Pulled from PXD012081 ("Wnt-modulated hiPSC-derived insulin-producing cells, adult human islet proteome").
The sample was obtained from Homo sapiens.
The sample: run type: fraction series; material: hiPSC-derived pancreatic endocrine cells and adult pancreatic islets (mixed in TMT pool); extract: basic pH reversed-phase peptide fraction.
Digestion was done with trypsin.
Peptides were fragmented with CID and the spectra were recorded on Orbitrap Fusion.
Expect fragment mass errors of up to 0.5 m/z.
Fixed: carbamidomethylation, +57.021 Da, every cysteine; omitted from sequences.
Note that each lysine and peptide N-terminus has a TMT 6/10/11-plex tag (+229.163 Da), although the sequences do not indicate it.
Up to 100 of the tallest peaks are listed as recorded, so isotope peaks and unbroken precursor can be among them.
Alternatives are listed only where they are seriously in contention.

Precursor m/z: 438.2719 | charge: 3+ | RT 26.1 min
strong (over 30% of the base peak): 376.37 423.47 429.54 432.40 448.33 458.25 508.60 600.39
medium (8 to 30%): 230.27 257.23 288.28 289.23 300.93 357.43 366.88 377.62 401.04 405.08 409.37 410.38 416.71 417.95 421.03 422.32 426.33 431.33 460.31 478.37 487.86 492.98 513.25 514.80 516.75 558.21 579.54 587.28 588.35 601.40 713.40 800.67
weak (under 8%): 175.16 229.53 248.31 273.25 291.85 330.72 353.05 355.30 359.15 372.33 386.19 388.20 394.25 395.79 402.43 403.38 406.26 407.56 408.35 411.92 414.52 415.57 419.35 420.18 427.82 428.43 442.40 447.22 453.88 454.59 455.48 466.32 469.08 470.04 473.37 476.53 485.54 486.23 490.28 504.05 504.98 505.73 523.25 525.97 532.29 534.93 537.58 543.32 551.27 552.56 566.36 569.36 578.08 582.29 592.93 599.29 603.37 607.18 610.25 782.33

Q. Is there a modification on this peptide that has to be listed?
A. No, nothing to report.

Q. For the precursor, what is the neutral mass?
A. 1311.794 Da = 3 × (m/z − 1.00728).

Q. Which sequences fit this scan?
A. EQLLSHK
Confidence: probable, 95%
Runners-up: n/a

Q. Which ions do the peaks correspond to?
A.
y3 or b3 600.39
prec-H2O^3+ 432.40
y1 376.37
y2^2+ 257.23
y2 513.25
y4 or b4 713.40
b5^2+ 401.04
y4^2+ or b4^2+ 357.43
b6-H2O^2+ 460.31

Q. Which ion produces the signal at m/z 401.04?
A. The ion at m/z 401.04 is b5^2+, corresponding to the first 5 residues (EQLLS), charge 2+.